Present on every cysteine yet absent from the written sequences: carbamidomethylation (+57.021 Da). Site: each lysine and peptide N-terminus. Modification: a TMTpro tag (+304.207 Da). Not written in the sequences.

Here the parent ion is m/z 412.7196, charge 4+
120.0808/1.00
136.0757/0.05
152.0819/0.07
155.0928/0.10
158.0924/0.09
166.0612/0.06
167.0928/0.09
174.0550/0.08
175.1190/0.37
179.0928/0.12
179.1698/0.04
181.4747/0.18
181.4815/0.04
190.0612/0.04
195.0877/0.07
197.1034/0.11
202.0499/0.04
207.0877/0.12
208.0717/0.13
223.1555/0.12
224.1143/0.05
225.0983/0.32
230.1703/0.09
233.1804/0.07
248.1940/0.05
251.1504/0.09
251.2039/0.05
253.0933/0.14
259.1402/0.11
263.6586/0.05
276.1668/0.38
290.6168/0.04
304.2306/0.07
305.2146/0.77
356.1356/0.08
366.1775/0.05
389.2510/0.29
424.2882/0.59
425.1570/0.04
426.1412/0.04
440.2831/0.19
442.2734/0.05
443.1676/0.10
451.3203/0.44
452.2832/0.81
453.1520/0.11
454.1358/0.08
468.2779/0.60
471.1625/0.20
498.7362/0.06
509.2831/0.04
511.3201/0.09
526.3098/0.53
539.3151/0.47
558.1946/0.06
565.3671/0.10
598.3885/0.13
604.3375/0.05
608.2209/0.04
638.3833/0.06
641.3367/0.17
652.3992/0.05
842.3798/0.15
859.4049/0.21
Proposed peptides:
- FLSHW(diox)DHITR [0.90]
PTMs: dioxidation on W5
Elemental formula: C69[13C]7H111N19[15N]2O20
Bonds covered: 9 of 9
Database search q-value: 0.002
Residues the ladder does not order: none
Fragment matches:
120.0808  F immonium
158.0924  y1-NH3
175.1190  y1
197.1034  int(SH-CO)
207.0877  int(SH-H2O)
223.1555  int(HI-CO)
225.0983  int(SH)
251.1504  int(HI)
253.0933  int(DH)
259.1402  y2-NH3
263.6586  y4(2+)
276.1668  y2
305.2146  intact tag
356.1356  int(HW(diox))
366.1775  int(DHI)
389.2510  y3
424.2882  a1
425.1570  int(SHW(diox)-H2O)
443.1676  int(SHW(diox))
452.2832  b1
471.1625  int(HW(diox)D)
498.7362  y7(2+)
509.2831  y4-NH3
526.3098  y4
558.1946  int(SHW(diox)D)
565.3671  b2
608.2209  int(HW(diox)DH)
641.3367  y5
652.3992  b3
842.3798  y6-NH3
859.4049  y6

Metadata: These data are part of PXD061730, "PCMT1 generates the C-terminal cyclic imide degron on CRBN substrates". The study's record names Homo sapiens and Mus musculus. Sample conditions: run type: fraction series; material: hippocampus; tmt channels: wild type and Crbn knockout mice (4 each); fraction: 7. Digestion was done with trypsin. Spectra were recorded on Orbitrap Eclipse using HCD fragmentation.